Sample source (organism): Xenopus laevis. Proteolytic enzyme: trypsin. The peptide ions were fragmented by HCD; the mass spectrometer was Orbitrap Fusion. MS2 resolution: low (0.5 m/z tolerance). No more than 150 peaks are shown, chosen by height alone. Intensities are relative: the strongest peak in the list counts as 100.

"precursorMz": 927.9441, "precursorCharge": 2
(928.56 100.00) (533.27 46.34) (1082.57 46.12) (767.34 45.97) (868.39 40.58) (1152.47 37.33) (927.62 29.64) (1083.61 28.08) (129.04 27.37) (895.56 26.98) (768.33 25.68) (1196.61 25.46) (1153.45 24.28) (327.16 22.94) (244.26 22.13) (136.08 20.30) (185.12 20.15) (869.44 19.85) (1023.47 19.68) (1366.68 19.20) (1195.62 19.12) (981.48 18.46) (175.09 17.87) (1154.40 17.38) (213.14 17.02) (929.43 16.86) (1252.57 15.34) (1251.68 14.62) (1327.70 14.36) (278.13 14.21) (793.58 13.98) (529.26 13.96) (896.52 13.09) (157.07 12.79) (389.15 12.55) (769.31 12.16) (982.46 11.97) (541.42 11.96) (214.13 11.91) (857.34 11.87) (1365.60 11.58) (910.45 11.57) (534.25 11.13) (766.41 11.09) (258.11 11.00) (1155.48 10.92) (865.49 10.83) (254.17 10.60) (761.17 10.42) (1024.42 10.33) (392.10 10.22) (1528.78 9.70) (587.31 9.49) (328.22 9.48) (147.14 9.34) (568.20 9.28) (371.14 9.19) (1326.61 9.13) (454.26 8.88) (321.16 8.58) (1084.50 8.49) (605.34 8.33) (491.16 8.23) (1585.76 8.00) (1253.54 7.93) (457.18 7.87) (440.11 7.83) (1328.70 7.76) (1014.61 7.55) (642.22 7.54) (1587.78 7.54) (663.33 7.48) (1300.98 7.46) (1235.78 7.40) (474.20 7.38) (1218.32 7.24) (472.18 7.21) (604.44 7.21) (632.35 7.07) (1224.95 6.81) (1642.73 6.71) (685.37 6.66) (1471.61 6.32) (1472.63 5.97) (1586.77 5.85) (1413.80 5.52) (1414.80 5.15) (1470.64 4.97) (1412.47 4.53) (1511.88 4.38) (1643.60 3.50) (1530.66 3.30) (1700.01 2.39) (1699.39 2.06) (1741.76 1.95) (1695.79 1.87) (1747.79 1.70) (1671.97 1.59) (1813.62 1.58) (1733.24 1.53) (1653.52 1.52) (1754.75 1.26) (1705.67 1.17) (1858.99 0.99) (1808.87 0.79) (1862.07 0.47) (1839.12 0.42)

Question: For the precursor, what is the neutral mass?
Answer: 1853.874 Da. Working: subtract the proton mass 1.00728 from the m/z, then multiply by 2.

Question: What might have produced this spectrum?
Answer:
- IVNYNVEQECNNFLR [0.99]

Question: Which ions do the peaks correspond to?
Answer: 136.08 Y immonium, 157.07 y1-H2O, 175.09 y1, 185.12 a2, 213.14 b2, 327.16 b3, 472.18 b4-H2O, 587.31 b5-NH3, 604.44 b5, 663.33 y5, 685.37 b6-H2O, 766.41 y6, 895.56 y7, 896.52 y7 isotope, 1023.47 y8, 1024.42 y8 isotope, 1152.47 y9, 1153.45 y9 isotope, 1251.68 y10, 1365.60 y11, 1528.78 y12, 1642.73 y13, 1643.60 y13 isotope, 1741.76 y14

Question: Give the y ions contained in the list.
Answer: y1, y5, y6, y7, y8, y9, y10, y11, y12, y13 and y14.

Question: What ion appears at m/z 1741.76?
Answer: m/z 1741.76 is identified as y14, representing the last 14 residues (VNYNVEQECNNFLR), charge 1+.

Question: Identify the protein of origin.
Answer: WASH complex subunit 5 (washc5.S, A0A1L8FTZ2), residues 777 to 791.

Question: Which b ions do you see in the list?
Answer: b2, b3 and b5.